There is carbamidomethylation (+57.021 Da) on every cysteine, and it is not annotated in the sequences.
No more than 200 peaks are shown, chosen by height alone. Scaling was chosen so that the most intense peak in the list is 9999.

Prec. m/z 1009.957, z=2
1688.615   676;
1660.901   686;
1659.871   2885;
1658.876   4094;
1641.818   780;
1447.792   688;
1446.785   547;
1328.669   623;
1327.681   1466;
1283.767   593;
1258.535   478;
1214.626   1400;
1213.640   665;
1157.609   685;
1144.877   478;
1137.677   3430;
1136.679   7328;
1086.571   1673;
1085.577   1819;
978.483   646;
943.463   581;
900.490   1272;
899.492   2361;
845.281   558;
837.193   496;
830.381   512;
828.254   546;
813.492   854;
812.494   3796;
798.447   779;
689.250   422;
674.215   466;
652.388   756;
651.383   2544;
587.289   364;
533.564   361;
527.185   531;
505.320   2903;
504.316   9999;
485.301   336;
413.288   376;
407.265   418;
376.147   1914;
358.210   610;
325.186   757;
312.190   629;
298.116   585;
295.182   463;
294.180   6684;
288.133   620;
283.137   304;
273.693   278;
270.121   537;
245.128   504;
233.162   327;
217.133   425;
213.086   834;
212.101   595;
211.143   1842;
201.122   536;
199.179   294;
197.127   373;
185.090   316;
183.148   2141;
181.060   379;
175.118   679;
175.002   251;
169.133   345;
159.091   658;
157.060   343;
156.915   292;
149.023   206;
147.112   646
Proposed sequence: EWDNM[Oxidation]NGAWTFFPIFK
Probability correct: 0.99
Mods: oxidation on M5; Calculated monoisotopic mass: 2017.9033 Da; Explained intensity: 49%; Source protein: B3GALTL (MEDL_43662, A0A8S3TAM0); Position in protein: 88-103; Species: Mytilus edulis; Stretches of unproven order: E1-M5, G7-A8
Annotation: y1 147.112, y2 294.180, y3 407.265, y4 504.316, y5 651.383, y6 798.447, y7 899.492, y8 1085.577, y10 1213.640, y11 1327.681, b2-H2O 298.116, b4-H2O 527.185, b5-H2O 674.215, b7-H2O 845.281, a2 288.133, PI-CO internal 183.148, PI internal 211.143, FP-CO internal 217.133, FP internal 245.128, FPI internal 358.210, imm. W 159.091, y2 iso1 295.182, y4 iso1 505.320, y5 iso1 652.388, y7 iso1 900.490, y8 iso1 1086.571

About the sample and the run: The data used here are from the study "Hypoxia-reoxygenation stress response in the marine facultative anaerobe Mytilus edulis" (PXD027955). This one is from Mytilus edulis. The protease used was trypsin. Acquired on Q Exactive.